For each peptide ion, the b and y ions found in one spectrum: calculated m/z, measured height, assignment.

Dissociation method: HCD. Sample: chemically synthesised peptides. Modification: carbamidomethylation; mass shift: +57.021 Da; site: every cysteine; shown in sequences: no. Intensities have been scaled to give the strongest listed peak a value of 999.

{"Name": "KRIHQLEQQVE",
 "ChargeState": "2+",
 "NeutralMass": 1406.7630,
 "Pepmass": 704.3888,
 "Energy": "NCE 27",
 "x": [148.06, 247.13, 285.20, 375.19, 398.29, 453.27, 503.25, 517.30, 535.35, 581.33, 630.86, 632.29, 640.34, 663.40, 745.37, 776.49, 873.43, 905.53, 1010.49, 1033.59, 1161.65],
 "relInt": [40, 70, 40, 50, 20, 20, 40, 110, 80, 859, 999, 20, 20, 70, 10, 100, 10, 150, 10, 100, 30],
 "label": ["y1", "y2", "b2", "y3", "b3", "b7²⁺", "y4", "b8²⁺", "b4", "b9²⁺", "b10²⁺", "y5", "y10²⁺", "b5", "y6", "b6", "y7", "b7", "y8", "b8", "b9"]}

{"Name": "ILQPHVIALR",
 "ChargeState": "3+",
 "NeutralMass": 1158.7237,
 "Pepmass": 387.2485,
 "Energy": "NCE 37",
 "x": [175.12, 227.18, 288.20, 354.73, 355.23, 359.24, 403.26, 472.32, 571.39, 708.45, 805.50],
 "relInt": [579, 50, 100, 629, 270, 320, 120, 999, 959, 410, 470],
 "label": ["y1", "b2", "y2", "y6²⁺", "b3", "y3", "y7²⁺", "y4", "y5", "y6", "y7"]}

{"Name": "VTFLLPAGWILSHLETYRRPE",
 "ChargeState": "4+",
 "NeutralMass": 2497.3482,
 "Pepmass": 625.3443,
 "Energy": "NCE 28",
 "x": [148.06, 201.12, 245.11, 348.19, 461.28, 505.28, 574.36, 586.31, 600.81, 642.34, 644.33, 680.03, 700.87, 717.73, 718.41, 757.41, 766.75, 800.43, 850.45, 878.96, 914.48, 963.01, 1019.55, 1076.09],
 "relInt": [20, 130, 20, 30, 40, 10, 30, 30, 40, 999, 70, 450, 110, 50, 30, 90, 90, 30, 30, 120, 70, 589, 70, 30],
 "label": ["y1", "b2", "y2", "b3", "b4", "y12³⁺", "b5", "y14³⁺", "y9²⁺", "y16³⁺", "y10²⁺", "y17³⁺", "y11²⁺", "y18³⁺", "b13²⁺", "y12²⁺", "y19³⁺", "y20³⁺", "y13²⁺", "y14²⁺", "y15²⁺", "y16²⁺", "y17²⁺", "y18²⁺"]}

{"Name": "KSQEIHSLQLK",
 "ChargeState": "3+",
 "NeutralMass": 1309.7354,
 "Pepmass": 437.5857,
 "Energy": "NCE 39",
 "x": [147.11, 216.13, 260.20, 344.19, 362.19, 363.22, 388.26, 405.71, 419.76, 462.25, 473.24, 501.34, 526.28, 586.32, 588.37, 591.83, 723.38, 725.43, 810.41, 838.51, 967.56],
 "relInt": [999, 78, 608, 59, 411, 333, 216, 294, 39, 118, 176, 255, 20, 255, 744, 39, 78, 431, 59, 118, 78],
 "label": ["y1", "b2", "y2", "b3", "b6²⁺", "y6²⁺", "y3", "b7²⁺", "y7²⁺", "b8²⁺", "b4", "y4", "b9²⁺", "b5", "y5", "y10²⁺", "b6", "y6", "b7", "y7", "y8"]}

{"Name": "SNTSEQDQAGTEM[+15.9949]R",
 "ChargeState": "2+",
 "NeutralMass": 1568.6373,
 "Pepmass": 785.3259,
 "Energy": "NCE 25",
 "x": [175.12, 202.08, 303.13, 322.15, 390.16, 451.20, 519.20, 526.23, 552.24, 590.75, 609.27, 634.26, 647.26, 680.30, 684.79, 741.81, 762.29, 808.36, 890.35, 923.39, 961.39, 1018.41, 1051.45, 1119.45, 1180.49, 1248.50, 1267.52, 1368.57, 1395.53],
 "relInt": [120, 290, 310, 200, 100, 260, 160, 50, 210, 50, 999, 110, 140, 659, 539, 50, 170, 340, 120, 529, 190, 40, 430, 40, 240, 30, 250, 70, 20],
 "label": ["y1", "b2", "b3", "y2", "b4", "y3", "b5", "y9²⁺", "y4", "y10²⁺", "y5", "y11²⁺", "b6", "y6", "y12²⁺", "y13²⁺", "b7", "y7", "b8", "y8", "b9", "b10", "y9", "b11", "y10", "b12", "y11", "y12", "b13"]}

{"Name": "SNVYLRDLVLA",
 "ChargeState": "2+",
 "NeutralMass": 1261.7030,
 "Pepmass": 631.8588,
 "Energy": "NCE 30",
 "x": [202.08, 203.14, 301.15, 302.21, 424.72, 464.21, 481.26, 530.79, 686.42, 733.40, 799.50, 848.43, 961.51, 962.57, 1060.58, 1173.66],
 "relInt": [490, 619, 160, 20, 50, 20, 70, 40, 60, 40, 110, 100, 380, 360, 999, 30],
 "label": ["b2", "y2", "b3", "y3", "b7²⁺", "b4", "b8²⁺", "b9²⁺", "y6", "b6", "y7", "b7", "b8", "y8", "b9", "b10"]}

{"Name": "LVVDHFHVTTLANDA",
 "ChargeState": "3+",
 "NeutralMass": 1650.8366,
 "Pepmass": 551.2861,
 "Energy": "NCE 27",
 "x": [205.08, 213.16, 312.23, 319.12, 424.72, 474.26, 524.78, 564.31, 575.31, 631.85, 667.37, 711.38, 720.35, 724.39, 781.90, 848.44, 947.51, 1048.56],
 "relInt": [530, 321, 25, 86, 37, 111, 185, 37, 999, 641, 703, 86, 74, 444, 419, 123, 136, 49],
 "label": ["y2", "b2", "b3", "y3", "b7²⁺", "b8²⁺", "b9²⁺", "b5", "b10²⁺", "b11²⁺", "b12²⁺", "b6", "y13²⁺", "b13²⁺", "b14²⁺", "b7", "b8", "b9"]}

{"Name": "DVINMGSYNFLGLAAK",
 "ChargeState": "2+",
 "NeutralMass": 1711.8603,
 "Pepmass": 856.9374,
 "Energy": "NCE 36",
 "x": [147.11, 215.10, 218.15, 289.19, 328.19, 402.27, 442.23, 459.29, 572.38, 573.27, 719.45, 833.49, 996.55, 1083.58, 1140.60, 1271.65, 1385.69],
 "relInt": [170, 999, 270, 400, 310, 170, 220, 739, 370, 100, 230, 240, 170, 140, 460, 130, 80],
 "label": ["y1", "b2", "y2", "y3", "b3", "y4", "b4", "y5", "y6", "b5", "y7", "y8", "y9", "y10", "y11", "y12", "y13"]}